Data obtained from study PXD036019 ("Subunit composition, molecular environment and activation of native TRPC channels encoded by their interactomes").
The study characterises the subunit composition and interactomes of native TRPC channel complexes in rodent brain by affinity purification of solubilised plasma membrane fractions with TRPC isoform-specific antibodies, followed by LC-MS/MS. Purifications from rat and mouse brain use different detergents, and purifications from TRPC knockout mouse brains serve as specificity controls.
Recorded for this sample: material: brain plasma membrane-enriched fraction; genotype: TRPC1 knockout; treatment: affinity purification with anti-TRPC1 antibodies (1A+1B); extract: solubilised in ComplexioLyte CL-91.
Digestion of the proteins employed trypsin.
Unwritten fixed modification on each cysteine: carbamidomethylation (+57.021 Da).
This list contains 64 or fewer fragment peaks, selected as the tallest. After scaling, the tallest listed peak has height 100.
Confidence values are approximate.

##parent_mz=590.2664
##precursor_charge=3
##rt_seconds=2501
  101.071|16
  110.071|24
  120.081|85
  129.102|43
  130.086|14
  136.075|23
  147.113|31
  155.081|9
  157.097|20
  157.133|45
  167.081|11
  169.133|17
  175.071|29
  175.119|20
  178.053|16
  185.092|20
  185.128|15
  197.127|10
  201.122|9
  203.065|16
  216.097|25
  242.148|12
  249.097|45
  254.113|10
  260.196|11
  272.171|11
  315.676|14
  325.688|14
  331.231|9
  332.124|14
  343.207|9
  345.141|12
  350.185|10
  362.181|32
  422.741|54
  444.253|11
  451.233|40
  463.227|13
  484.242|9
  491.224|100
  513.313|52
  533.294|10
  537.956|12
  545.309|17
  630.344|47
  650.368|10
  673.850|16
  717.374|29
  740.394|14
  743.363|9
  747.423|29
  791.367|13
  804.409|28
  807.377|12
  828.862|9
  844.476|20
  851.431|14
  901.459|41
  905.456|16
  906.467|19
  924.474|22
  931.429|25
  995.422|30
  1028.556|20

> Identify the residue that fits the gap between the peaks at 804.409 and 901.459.
The match is proline (P): gap 97.050, residue mass 97.053.

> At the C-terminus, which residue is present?
Lysine, symbol K.

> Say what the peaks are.
120.081: F immonium, 630.344: y6, 129.102: y1-H2O, 901.459: y9, 451.233: y9++, 147.113: y1, 175.071: a2, 717.374: y7, 804.409: y8, 203.065: b2, 101.071: Q immonium, 332.124: b3-H2O, 315.676: y6++, 130.086: y1-NH3, 345.141: internal-SQE, 533.294: y5, 350.185: y7-H2O++, 331.231: y3, 201.122: y2-NH3, 484.242: internal-PSDLA

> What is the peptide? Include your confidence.
#1 DSFSQESSPSSPSDLAK 99%